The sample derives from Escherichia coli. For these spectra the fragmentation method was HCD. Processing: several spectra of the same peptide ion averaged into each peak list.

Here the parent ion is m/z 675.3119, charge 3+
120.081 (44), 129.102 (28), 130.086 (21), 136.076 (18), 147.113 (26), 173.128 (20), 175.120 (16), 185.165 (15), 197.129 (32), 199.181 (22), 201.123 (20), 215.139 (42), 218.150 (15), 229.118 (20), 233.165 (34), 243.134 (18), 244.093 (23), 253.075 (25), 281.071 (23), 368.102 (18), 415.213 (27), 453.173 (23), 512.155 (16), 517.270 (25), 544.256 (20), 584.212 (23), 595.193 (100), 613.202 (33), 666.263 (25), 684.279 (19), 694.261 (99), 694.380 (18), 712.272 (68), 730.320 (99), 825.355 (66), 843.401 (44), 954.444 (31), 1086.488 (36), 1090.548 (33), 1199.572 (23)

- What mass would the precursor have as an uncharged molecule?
  Evaluating 3 × (m/z − 1.00728) gives 2022.914 Da.

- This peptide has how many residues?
  18 residues.

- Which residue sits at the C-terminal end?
  Lysine (K).

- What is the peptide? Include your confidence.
  * C[Pyro-carbamidomethyl]HSSGTVILDQLGEEHMK [99%]

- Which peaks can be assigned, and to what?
  129.102 y1-H2O, 130.086 y1-NH3, 147.113 y1, 173.128 internal TV-CO, 201.123 internal TV, 229.118 internal LD, 244.093 internal DQ, 253.075 a2, 281.071 b2, 368.102 b3, 415.213 y3, 453.173 internal GEEH, 512.155 b5, 544.256 y4, 595.193 b6-H2O, 613.202 b6, 684.279 a7, 694.261 b7-H2O, 712.272 b7, 730.320 y6, 825.355 b8, 843.401 y7, 1086.488 y9, 1199.572 y10

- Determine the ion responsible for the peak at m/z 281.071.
  m/z 281.071 is assigned as b2, that is, the first 2 residues (CH), charge 1+.

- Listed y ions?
  y1, y3, y4, y6, y7, y9 and y10.